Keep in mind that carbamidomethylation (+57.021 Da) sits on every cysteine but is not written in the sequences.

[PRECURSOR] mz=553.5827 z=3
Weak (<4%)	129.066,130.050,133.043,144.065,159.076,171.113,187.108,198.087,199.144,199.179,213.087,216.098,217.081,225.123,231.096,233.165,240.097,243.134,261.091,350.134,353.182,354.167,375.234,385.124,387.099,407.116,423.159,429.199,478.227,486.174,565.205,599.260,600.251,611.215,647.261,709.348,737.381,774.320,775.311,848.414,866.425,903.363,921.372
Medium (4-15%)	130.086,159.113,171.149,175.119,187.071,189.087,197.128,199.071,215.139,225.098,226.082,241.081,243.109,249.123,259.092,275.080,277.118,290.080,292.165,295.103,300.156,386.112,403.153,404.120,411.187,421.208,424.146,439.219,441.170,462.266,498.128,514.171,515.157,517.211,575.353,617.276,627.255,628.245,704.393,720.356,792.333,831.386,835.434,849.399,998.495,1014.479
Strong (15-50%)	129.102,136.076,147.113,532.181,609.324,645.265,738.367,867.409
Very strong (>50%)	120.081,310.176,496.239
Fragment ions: y1 +K 147.113, y2 +Y 310.176, y3 +E 439.219, y4 +G 496.239, y5 +L 609.324, y6 +Q(deam) 738.367, y7 +E 867.409, y8 +F 1014.479, b2 +QN 243.109, b4 +CE 532.181, b5 +L 645.265, b6 +F 792.333, b7 +E 921.372, y1-H2O 129.102, y1-NH3 130.086, y2-H2O 292.165, y3-H2O 421.208, y4-H2O 478.227, y6-H2O 720.356, y7-H2O 849.399, b2-H2O 225.098, b2-NH3 226.082, b3-H2O 385.124, b3-NH3 386.112, b4-H2O 514.171, b4-NH3 515.157, b5-H2O 627.255, b5-NH3 628.245, b6-H2O 774.320, b6-NH3 775.311, b7-H2O 903.363, internal-GE-CO 159.076, internal-LG 171.113, internal-GE 187.071, internal-EL-CO 215.139, internal-EL-H2O 225.123, internal-EQ(deam)-CO 231.096, internal-EQ(deam)-H2O 241.081, internal-EL 243.134, internal-FE-CO 249.123, internal-EQ(deam) 259.092, internal-NC 275.080, internal-FE 277.118, internal-CE 290.080, internal-Q(deam)LG 300.156, internal-GEY 350.134, internal-NCE 404.120, internal-EQ(deam)LG 429.199, F immonium 120.081, C(cam) immonium 133.043, Y immonium 136.076
Proposed sequence: QNCELFEQ(deam)LGEYK (99%)
Molecular formula: C72H107N17O26S; Precursor mass error: -1.9 ppm; Matched intensity: 75%; Bonds covered: 10 of 12; Protein: Albumin (ALB, P02768); Position in protein: 414-426; Organism: Homo sapiens; Residues the ladder does not order: Q1-N2, C3-E4

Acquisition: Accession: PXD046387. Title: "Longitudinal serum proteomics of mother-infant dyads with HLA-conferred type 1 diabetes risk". The sample was prepared from Homo sapiens. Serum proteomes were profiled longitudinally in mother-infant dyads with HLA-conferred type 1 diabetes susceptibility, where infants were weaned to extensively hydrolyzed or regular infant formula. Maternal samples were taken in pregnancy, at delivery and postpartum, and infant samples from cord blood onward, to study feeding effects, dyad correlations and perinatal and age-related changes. Sample conditions: material: cord blood serum; clinical group: HLA-conferred type 1 diabetes risk; time: birth. The proteins were cleaved with trypsin. Measured on Q Exactive HF (HCD).